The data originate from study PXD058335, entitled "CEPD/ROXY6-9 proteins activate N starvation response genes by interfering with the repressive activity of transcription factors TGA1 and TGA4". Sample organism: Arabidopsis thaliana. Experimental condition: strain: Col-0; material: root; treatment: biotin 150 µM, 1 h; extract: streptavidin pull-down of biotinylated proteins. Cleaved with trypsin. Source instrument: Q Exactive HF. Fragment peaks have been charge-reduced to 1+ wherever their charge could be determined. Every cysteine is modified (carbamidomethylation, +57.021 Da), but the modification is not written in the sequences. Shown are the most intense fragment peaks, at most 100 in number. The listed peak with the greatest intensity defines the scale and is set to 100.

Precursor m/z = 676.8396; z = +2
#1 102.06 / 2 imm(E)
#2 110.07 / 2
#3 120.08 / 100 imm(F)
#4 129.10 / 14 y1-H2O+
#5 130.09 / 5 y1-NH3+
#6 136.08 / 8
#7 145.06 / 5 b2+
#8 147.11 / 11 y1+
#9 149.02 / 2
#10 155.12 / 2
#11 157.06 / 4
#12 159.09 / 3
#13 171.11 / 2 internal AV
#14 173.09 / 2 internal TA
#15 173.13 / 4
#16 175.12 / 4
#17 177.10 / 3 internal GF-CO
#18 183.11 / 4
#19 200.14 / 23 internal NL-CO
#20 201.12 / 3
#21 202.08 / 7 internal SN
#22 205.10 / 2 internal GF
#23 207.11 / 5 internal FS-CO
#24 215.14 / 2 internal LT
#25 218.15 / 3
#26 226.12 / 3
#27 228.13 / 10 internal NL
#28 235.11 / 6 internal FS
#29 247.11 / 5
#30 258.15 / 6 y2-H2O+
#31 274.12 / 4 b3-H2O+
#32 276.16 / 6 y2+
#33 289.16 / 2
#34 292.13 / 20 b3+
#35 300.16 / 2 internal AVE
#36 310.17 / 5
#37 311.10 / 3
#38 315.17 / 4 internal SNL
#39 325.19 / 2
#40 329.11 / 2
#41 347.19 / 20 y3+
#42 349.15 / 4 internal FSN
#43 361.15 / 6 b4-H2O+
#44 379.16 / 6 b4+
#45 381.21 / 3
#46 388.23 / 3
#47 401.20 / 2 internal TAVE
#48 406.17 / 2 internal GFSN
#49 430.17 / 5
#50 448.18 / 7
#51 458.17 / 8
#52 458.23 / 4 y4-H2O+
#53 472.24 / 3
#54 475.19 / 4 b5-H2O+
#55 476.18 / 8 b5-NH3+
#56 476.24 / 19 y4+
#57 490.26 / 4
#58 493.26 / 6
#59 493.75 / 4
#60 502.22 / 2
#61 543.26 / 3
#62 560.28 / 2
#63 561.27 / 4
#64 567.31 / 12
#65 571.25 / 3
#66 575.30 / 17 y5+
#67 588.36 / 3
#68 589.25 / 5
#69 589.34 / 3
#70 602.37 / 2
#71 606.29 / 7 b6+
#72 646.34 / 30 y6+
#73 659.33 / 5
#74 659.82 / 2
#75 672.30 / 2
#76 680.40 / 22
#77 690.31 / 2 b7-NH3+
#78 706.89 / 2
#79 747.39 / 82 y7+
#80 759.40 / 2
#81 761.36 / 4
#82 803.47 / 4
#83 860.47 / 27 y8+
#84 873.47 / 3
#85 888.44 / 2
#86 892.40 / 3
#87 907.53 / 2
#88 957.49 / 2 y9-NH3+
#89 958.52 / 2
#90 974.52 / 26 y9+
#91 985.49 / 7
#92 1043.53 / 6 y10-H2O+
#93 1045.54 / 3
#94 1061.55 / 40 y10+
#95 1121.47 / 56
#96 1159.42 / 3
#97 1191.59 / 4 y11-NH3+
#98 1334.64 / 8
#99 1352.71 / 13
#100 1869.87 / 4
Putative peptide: SGFSNLTAVEAEK, probability 99%
Mods: none
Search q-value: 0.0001
Order not shown by the fragments: S1-G2